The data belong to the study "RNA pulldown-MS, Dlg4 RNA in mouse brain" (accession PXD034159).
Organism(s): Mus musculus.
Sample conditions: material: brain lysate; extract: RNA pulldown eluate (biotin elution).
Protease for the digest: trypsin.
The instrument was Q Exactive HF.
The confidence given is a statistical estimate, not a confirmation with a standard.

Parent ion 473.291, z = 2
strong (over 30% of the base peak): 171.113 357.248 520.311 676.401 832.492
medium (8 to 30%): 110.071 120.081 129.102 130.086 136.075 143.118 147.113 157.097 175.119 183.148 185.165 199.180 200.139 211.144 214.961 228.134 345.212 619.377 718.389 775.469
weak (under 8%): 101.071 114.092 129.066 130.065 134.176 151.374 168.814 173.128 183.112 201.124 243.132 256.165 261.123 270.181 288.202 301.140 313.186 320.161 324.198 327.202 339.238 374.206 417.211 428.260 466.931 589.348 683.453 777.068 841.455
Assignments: 129.102 y1-H2O; 130.086 y1-NH3; 136.075 imm(Y); 143.118 a2; 147.113 y1; 157.097 GV internal; 171.113 b2; 183.148 PI-CO internal; 211.144 PI internal; 256.165 VGV internal; 261.123 YP internal; 270.181 b3; 313.186 GVGV internal; 320.161 GVY internal; 327.202 b4; 339.238 y3-H2O; 357.248 y3; 374.206 YPI internal; 417.211 GVYP internal; 520.311 y4; 619.377 y5; 676.401 y6; 775.469 y7; 832.492 y8
Peptide matches:
1) LGVGVYPIK [99%]
Formula: C46H76N10O11
Theoretical neutral mass: 944.5695 Da
Explained intensity: 67%
Taxon: Mus musculus
Measured neutral mass: 944.567 Da